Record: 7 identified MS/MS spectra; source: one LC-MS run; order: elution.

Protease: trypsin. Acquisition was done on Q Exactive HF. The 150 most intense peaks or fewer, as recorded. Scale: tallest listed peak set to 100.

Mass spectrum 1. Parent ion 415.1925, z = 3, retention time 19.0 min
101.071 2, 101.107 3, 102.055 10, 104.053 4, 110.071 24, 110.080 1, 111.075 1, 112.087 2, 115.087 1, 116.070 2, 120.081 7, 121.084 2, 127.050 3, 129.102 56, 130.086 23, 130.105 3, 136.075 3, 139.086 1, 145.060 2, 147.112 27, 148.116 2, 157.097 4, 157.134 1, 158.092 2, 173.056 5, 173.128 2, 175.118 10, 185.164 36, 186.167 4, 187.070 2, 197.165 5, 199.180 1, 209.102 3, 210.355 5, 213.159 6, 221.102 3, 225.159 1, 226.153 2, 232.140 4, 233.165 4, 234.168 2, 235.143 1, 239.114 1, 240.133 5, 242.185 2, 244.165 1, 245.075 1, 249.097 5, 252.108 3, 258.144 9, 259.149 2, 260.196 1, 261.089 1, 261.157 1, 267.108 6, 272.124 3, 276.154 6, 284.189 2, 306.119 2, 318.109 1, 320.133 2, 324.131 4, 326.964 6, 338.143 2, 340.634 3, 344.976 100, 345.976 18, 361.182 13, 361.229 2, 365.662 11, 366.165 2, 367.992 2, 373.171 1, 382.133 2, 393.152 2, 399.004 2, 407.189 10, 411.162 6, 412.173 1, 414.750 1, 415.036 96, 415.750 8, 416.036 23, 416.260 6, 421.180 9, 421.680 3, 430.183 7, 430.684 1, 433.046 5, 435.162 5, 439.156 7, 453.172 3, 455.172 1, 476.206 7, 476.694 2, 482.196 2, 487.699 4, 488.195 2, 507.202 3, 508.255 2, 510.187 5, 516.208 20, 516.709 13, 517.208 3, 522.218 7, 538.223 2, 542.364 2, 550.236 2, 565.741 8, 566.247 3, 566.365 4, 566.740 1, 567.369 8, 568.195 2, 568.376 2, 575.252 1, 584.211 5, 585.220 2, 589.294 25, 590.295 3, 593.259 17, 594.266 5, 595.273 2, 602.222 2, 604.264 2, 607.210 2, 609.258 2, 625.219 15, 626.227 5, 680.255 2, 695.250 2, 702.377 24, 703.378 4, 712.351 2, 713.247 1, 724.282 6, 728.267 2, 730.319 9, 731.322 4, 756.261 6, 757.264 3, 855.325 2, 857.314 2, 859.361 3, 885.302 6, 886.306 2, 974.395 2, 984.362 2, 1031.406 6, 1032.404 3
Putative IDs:
1. IVGDEHADMEK, very high
Assignments:
* 147.112 = y1 +K
* 276.154 = y2 +E
* 522.218 = y4 +DM
* 593.259 = y5 +A
* 730.319 = y6 +H
* 365.662 = y6^2+
* 859.361 = y7 +E
* 430.183 = y7^2+
* 974.395 = y8 +D
* 487.699 = y8^2+
* 1031.406 = y9 +G
* 516.208 = y9^2+
* 565.741 = y10^2+ +V
* 213.159 = b2 +IV
* 129.102 = y1-H2O
* 130.086 = y1-NH3
* 258.144 = y2-H2O
* 575.252 = y5-H2O
* 421.180 = y7-H2O^2+
* 507.202 = y9-H2O^2+
* 185.164 = a2
* 242.185 = a3
* 272.124 = int VGD
* 318.109 = int ADM
* 320.133 = int EHA-H2O
* 324.131 = int HAD
* 338.143 = int EHA
* 382.133 = int DEH
* 439.156 = int GDEH
* 453.172 = int DEHA
* 455.172 = int HADM
* 101.107 = immonium K
* 102.055 = immonium E
* 104.053 = immonium M
* 110.071 = immonium H
* 111.075 = immonium H isotope
* 130.105 = y1-H2O isotope
* 148.116 = y1 isotope
* 186.167 = a2 isotope
* 259.149 = y2-H2O isotope
* 366.165 = y6^2+ isotope
* 421.680 = y7-H2O^2+ isotope
* 430.684 = y7^2+ isotope
* 516.709 = y9^2+ isotope
* 517.208 = y9^2+ 2nd isotope
* 566.247 = y10^2+ isotope
* 594.266 = y5 isotope
* 595.273 = y5 2nd isotope
* 731.322 = y6 isotope
* 1032.404 = y9 isotope

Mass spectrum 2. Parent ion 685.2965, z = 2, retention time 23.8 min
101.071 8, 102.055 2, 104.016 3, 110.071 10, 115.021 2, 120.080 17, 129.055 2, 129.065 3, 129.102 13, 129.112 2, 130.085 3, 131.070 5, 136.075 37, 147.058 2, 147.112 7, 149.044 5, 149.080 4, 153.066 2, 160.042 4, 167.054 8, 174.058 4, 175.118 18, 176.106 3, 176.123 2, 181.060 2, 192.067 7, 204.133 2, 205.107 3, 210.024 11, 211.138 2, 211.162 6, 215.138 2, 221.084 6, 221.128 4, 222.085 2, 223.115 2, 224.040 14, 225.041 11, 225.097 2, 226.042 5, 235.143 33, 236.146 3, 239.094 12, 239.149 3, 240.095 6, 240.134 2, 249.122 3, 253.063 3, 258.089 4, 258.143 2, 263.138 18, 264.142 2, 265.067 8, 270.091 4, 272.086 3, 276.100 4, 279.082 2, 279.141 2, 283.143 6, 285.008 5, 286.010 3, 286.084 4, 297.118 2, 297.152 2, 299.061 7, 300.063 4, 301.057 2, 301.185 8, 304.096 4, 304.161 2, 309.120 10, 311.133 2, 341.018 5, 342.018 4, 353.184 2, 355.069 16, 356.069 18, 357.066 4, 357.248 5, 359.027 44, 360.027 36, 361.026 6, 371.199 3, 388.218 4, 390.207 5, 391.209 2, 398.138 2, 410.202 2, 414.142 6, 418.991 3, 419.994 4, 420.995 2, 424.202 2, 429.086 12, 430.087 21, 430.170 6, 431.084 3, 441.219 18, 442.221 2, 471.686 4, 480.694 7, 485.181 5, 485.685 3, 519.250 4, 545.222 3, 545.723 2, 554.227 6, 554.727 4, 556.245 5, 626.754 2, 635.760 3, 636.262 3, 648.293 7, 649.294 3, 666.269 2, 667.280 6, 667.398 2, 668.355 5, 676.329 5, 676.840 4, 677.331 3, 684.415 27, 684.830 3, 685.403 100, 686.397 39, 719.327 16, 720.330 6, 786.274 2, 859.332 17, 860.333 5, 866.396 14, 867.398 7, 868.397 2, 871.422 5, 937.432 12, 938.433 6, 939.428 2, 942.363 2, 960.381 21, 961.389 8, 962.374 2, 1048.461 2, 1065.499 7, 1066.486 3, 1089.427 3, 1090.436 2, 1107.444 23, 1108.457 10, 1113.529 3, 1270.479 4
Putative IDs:
1. VYFTC[+71.0371]EDHER, high
Assignments:
* 175.118 = y1 +R
* 304.161 = y2 +E
* 441.219 = y3 +H
* 556.245 = y4 +D
* 859.332 = y6 +C[+71.0371]E
* 430.170 = y6^2+
* 960.381 = y7 +T
* 480.694 = y7^2+
* 1107.444 = y8 +F
* 554.227 = y8^2+
* 635.760 = y9^2+ +Y
* 263.138 = b2 +VY
* 410.202 = b3 +F
* 942.363 = y7-H2O
* 471.686 = y7-H2O^2+
* 545.222 = y8-H2O^2+
* 626.754 = y9-H2O^2+
* 235.143 = a2
* 102.055 = immonium E
* 110.071 = immonium H
* 120.080 = immonium F
* 129.112 = immonium R
* 136.075 = immonium Y
* 176.123 = y1 isotope
* 236.146 = a2 isotope
* 264.142 = b2 isotope
* 442.221 = y3 isotope
* 545.723 = y8-H2O^2+ isotope
* 554.727 = y8^2+ isotope
* 636.262 = y9^2+ isotope
* 860.333 = y6 isotope
* 961.389 = y7 isotope
* 1108.457 = y8 isotope

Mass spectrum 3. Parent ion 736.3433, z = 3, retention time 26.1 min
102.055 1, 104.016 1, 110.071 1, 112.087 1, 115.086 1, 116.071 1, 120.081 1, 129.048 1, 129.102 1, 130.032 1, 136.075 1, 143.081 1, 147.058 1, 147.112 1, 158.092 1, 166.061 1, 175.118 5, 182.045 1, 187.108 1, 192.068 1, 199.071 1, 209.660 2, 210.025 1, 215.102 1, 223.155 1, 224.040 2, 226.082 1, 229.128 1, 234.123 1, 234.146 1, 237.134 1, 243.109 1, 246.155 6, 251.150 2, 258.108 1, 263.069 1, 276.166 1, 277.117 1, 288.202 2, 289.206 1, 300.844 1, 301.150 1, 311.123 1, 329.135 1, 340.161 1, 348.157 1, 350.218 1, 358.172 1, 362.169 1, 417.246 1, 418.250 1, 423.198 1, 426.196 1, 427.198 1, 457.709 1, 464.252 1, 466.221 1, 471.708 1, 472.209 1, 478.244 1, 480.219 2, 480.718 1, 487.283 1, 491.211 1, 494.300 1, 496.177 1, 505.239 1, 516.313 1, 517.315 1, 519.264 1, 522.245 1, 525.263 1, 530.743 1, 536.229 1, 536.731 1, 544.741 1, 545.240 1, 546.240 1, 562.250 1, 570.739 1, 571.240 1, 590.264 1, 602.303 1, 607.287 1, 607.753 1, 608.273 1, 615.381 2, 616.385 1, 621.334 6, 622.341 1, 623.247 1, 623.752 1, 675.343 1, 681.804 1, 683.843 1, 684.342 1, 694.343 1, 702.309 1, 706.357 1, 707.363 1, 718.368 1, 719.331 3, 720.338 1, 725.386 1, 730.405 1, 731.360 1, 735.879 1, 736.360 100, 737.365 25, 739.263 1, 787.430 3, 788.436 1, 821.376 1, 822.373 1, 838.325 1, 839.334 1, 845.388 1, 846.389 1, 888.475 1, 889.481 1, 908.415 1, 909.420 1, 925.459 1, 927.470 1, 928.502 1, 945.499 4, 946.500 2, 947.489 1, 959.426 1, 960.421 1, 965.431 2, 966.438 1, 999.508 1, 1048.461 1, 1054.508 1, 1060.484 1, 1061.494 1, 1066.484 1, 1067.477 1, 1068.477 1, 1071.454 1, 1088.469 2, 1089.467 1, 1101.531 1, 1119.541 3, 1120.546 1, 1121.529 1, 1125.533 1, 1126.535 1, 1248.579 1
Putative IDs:
1. LHVHDENNEC[+71.0371]GTGDVVEIR, high
Assignments:
* 175.118 = y1 +R
* 288.202 = y2 +I
* 417.246 = y3 +E
* 516.313 = y4 +V
* 615.381 = y5 +V
* 730.405 = y6 +D
* 787.430 = y7 +G
* 888.475 = y8 +T
* 945.499 = y9 +G
* 1119.541 = y10 +C[+71.0371]
* 1248.579 = y11 +E
* 251.150 = b2 +LH
* 350.218 = b3 +V
* 602.303 = b5 +HD
* 845.388 = b7 +EN
* 423.198 = b7^2+
* 959.426 = b8 +N
* 480.219 = b8^2+
* 1088.469 = b9 +E
* 544.741 = b9^2+
* 158.092 = y1-NH3
* 464.252 = y9-H2O^2+
* 1101.531 = y10-H2O
* 471.708 = b8-NH3^2+
* 1071.454 = b9-NH3
* 536.229 = b9-NH3^2+
* 623.247 = b10-NH3^2+
* 223.155 = a2
* 1060.484 = a9
* 187.108 = int DV-CO
* 215.102 = int DV
* 237.134 = int HV
* 496.177 = int HDEN
* 102.055 = immonium E
* 110.071 = immonium H
* 112.087 = immonium R-NH3
* 289.206 = y2 isotope
* 418.250 = y3 isotope
* 472.209 = b8-NH3^2+ isotope
* 480.718 = b8^2+ isotope
* 517.315 = y4 isotope
* 536.731 = b9-NH3^2+ isotope
* 545.240 = b9^2+ isotope
* 616.385 = y5 isotope
* 623.752 = b10-NH3^2+ isotope
* 788.436 = y7 isotope
* 846.389 = b7 isotope
* 889.481 = y8 isotope
* 946.500 = y9 isotope
* 960.421 = b8 isotope
* 1061.494 = a9 isotope
* 1089.467 = b9 isotope
* 1120.546 = y10 isotope

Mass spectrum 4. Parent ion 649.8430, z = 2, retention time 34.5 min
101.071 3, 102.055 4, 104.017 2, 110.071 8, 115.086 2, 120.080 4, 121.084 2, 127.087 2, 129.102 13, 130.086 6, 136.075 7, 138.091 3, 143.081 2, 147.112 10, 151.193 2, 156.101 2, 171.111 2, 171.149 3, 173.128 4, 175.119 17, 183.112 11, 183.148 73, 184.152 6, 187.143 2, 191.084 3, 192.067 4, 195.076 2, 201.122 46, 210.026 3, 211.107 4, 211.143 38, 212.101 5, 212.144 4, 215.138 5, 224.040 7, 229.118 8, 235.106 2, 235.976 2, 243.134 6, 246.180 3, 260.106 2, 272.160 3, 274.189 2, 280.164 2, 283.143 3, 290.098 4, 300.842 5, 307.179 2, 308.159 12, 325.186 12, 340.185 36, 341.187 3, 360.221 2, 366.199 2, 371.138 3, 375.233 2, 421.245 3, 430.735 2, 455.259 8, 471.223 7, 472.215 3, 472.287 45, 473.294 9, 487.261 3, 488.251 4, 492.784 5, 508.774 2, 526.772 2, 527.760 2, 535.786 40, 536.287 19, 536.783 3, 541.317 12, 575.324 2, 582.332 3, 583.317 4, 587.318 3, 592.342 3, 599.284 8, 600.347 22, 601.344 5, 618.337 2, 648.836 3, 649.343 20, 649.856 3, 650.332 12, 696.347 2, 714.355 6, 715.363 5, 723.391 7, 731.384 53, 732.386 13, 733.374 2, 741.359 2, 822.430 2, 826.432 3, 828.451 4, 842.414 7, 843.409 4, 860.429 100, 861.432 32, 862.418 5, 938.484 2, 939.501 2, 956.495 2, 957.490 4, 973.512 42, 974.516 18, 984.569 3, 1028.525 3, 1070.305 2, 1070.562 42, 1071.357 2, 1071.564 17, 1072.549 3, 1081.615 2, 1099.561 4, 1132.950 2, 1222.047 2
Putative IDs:
1. EVPLEMQPTVR, very high
Assignments:
* 175.119 = y1 +R
* 274.189 = y2 +V
* 375.233 = y3 +T
* 472.287 = y4 +P
* 600.347 = y5 +Q
* 731.384 = y6 +M
* 366.199 = y6^2+
* 860.429 = y7 +E
* 973.512 = y8 +L
* 487.261 = y8^2+
* 1070.562 = y9 +P
* 535.786 = y9^2+
* 229.118 = b2 +EV
* 455.259 = y4-NH3
* 582.332 = y5-H2O
* 583.317 = y5-NH3
* 714.355 = y6-NH3
* 842.414 = y7-H2O
* 956.495 = y8-NH3
* 211.107 = b2-H2O
* 308.159 = b3-H2O
* 421.245 = b4-H2O
* 102.055 = a1
* 201.122 = a2
* 183.148 = int PL-CO
* 211.143 = int PL
* 215.138 = int LE-CO
* 243.134 = int LE
* 260.106 = int MQ
* 340.185 = int PLE
* 471.223 = int PLEM
* 599.284 = int PLEMQ
* 101.071 = immonium Q
* 184.152 = int PL-CO isotope
* 212.144 = int PL isotope
* 341.187 = int PLE isotope
* 473.294 = y4 isotope
* 536.287 = y9^2+ isotope
* 536.783 = y9^2+ 2nd isotope
* 715.363 = y6-NH3 isotope
* 732.386 = y6 isotope
* 861.432 = y7 isotope
* 974.516 = y8 isotope
* 1071.564 = y9 isotope

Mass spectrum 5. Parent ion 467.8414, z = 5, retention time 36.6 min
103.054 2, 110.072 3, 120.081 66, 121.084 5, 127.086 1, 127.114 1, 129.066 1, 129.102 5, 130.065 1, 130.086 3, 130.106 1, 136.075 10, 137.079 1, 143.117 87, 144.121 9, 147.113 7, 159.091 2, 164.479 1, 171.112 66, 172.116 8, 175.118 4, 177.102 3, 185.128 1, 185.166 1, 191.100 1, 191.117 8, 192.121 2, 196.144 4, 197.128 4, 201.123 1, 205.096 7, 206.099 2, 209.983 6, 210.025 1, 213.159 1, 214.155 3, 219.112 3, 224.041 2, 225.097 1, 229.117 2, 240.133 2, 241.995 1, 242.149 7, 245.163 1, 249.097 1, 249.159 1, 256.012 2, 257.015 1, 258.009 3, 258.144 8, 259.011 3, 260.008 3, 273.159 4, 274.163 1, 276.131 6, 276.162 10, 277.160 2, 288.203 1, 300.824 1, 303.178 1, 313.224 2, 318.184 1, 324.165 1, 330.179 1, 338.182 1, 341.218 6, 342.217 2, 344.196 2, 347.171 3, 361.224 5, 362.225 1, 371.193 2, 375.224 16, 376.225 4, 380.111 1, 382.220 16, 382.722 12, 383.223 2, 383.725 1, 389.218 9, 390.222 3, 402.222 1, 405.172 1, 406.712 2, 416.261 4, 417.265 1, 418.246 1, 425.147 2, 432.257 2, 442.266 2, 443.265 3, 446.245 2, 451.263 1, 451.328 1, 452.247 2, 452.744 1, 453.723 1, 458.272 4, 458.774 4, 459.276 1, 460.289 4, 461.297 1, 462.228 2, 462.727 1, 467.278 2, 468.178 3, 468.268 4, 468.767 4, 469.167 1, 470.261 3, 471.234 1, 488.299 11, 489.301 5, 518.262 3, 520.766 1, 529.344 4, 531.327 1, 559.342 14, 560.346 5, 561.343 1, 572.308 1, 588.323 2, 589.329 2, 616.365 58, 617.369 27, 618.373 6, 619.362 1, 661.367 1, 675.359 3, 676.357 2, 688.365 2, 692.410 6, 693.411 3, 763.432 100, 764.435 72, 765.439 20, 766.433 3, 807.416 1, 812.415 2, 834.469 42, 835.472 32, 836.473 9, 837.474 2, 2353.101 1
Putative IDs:
1. QLLSHVWGPNYVEHSHYLR, high
Assignments:
* 175.118 = y1 +R
* 288.203 = y2 +L
* 451.263 = y3 +Y
* 588.323 = y4 +H
* 675.359 = y5 +S
* 338.182 = y5^2+
* 812.415 = y6 +H
* 406.712 = y6^2+
* 471.234 = y7^2+ +E
* 520.766 = y8^2+ +V
* 242.149 = b2 +QL
* 442.266 = b4 +LS
* 462.228 = y7-H2O^2+
* 661.367 = b6-NH3
* 452.247 = b8-H2O^2+
* 214.155 = a2
* 110.072 = immonium H
* 136.075 = immonium Y
* 159.091 = immonium W
* 137.079 = immonium Y isotope
* 452.744 = b8-H2O^2+ isotope
* 462.727 = y7-H2O^2+ isotope
* 676.357 = y5 isotope
Likely also present: VAFGALVEK, charge 2, m/z 467.28; its peaks: y1 147.113, b2 171.112, y3 375.224, y5 559.342, y6 616.365, y7 763.432, y8 834.469

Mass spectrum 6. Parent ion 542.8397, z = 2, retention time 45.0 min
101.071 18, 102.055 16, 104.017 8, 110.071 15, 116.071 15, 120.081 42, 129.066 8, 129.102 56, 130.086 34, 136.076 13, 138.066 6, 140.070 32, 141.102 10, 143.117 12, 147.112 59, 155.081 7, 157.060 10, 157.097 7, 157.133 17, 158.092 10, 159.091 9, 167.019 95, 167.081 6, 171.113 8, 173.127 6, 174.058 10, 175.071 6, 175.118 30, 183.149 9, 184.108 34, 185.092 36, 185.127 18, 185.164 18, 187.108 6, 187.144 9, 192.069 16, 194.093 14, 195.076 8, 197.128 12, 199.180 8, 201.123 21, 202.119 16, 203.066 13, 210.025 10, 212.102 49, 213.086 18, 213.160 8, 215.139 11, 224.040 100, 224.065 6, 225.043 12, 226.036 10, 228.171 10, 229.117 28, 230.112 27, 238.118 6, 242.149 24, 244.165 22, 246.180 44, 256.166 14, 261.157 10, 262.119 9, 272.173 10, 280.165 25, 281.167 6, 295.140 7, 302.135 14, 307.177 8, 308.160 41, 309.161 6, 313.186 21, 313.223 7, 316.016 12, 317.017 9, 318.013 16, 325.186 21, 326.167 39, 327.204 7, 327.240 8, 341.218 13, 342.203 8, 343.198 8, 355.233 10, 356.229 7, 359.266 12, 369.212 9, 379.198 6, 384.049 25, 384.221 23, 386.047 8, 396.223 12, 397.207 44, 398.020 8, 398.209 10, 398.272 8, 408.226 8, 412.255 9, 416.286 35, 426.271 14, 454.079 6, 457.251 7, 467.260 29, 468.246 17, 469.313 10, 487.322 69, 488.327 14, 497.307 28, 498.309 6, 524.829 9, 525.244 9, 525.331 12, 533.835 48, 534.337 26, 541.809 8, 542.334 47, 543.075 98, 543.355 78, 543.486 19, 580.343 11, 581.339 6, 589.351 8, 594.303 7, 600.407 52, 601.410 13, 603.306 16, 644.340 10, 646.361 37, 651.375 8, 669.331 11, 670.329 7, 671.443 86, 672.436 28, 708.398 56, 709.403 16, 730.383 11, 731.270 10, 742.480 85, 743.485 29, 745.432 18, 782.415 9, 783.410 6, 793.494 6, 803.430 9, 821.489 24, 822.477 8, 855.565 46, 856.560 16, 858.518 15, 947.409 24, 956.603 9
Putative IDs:
1. QTLAAIAGLVK, very high
Assignments:
* 147.112 = y1 +K
* 246.180 = y2 +V
* 359.266 = y3 +L
* 416.286 = y4 +G
* 487.322 = y5 +A
* 244.165 = y5^2+
* 600.407 = y6 +I
* 671.443 = y7 +A
* 742.480 = y8 +A
* 855.565 = y9 +L
* 956.603 = y10 +T
* 230.112 = b2 +QT
* 343.198 = b3 +L
* 129.102 = y1-H2O
* 130.086 = y1-NH3
* 228.171 = y2-H2O
* 398.272 = y4-H2O
* 212.102 = b2-H2O
* 213.086 = b2-NH3
* 325.186 = b3-H2O
* 326.167 = b3-NH3
* 396.223 = b4-H2O
* 397.207 = b4-NH3
* 467.260 = b5-H2O
* 468.246 = b5-NH3
* 580.343 = b6-H2O
* 651.375 = b7-H2O
* 708.398 = b8-H2O
* 821.489 = b9-H2O
* 822.477 = b9-NH3
* 101.071 = a1
* 202.119 = a2
* 533.835 = prec-H2O^2+
* 129.066 = int AG
* 143.117 = int GL-CO
* 157.133 = int LA-CO
* 171.113 = int GL
* 185.127 = int LA
* 185.164 = int LV-CO
* 187.144 = int TL-CO
* 197.128 = int TL-H2O
* 213.160 = int LV
* 215.139 = int TL
* 242.149 = int IAG
* 256.166 = int LAA
* 313.186 = int AIAG
* 327.204 = int AAIA
* 341.218 = int AGLV
* 355.233 = int IAGL
* 398.209 = b4-NH3 isotope
* 488.327 = y5 isotope
* 534.337 = prec-H2O^2+ isotope
* 601.410 = y6 isotope
* 709.403 = b8-H2O isotope
* 743.485 = y8 isotope

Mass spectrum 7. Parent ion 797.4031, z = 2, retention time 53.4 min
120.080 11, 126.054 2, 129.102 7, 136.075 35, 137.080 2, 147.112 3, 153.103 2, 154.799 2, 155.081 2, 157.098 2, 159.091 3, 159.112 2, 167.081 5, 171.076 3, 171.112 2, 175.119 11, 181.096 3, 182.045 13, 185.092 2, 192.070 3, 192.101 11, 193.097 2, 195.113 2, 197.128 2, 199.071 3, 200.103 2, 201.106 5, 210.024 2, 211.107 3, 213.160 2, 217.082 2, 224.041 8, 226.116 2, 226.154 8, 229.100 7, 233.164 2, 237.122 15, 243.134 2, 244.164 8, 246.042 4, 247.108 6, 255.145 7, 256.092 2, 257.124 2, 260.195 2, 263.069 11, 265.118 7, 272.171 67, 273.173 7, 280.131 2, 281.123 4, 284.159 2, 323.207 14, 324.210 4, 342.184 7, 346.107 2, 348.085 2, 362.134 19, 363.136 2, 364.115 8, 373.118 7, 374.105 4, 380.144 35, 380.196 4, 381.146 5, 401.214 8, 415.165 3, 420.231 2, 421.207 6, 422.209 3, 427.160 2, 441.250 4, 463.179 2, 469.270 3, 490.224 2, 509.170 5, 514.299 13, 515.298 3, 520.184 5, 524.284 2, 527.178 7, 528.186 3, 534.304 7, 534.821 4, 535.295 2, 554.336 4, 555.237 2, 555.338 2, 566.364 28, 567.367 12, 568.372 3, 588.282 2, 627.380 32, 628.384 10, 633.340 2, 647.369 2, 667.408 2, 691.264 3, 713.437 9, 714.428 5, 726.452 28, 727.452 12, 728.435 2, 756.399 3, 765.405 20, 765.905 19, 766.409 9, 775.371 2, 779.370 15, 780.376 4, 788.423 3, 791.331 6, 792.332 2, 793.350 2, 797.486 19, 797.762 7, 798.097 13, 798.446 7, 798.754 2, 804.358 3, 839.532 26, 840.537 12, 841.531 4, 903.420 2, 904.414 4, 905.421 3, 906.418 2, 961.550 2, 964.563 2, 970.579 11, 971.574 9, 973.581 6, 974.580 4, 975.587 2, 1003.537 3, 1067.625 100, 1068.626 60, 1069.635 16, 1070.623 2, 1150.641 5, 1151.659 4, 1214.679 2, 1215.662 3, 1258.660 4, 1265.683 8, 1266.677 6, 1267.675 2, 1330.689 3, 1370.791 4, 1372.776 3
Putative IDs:
1. YTDM(+15.99)PMLVLLEPR, very high
Assignments:
* 175.119 = y1 +R
* 272.171 = y2 +P
* 401.214 = y3 +E
* 514.299 = y4 +L
* 627.380 = y5 +L
* 726.452 = y6 +V
* 839.532 = y7 +L
* 970.579 = y8 +M
* 1067.625 = y9 +P
* 265.118 = b2 +YT
* 380.144 = b3 +D
* 527.178 = b4 +M(+15.99)
* 255.145 = y2-NH3
* 1265.683 = y11-CH4SO
* 247.108 = b2-H2O
* 362.134 = b3-H2O
* 463.179 = b4-CH4SO
* 509.170 = b4-H2O
* 804.358 = b7-CH4SO
* 237.122 = a2
* 765.405 = prec-CH4SO^2+
* 199.071 = int TD-H2O
* 201.106 = int PM-CO
* 213.160 = int LV
* 217.082 = int TD
* 229.100 = int PM
* 243.134 = int LE
* 263.069 = int DM(+15.99)
* 342.184 = int PML
* 346.107 = int TDM(+15.99)-H2O
* 364.115 = int TDM(+15.99)
* 441.250 = int PMLV
* 554.336 = int PMLVL
* 136.075 = immonium Y
* 137.080 = immonium Y isotope
* 273.173 = y2 isotope
* 363.136 = b3-H2O isotope
* 381.146 = b3 isotope
* 515.298 = y4 isotope
* 528.186 = b4 isotope
* 555.338 = int PMLVL isotope
* 628.384 = y5 isotope
* 727.452 = y6 isotope
* 765.905 = prec-CH4SO^2+ isotope
* 766.409 = prec-CH4SO^2+ 2nd isotope
* 840.537 = y7 isotope
* 971.574 = y8 isotope
* 1068.626 = y9 isotope
* 1069.635 = y9 2nd isotope
* 1266.677 = y11-CH4SO isotope
* 1267.675 = y11-CH4SO 2nd isotope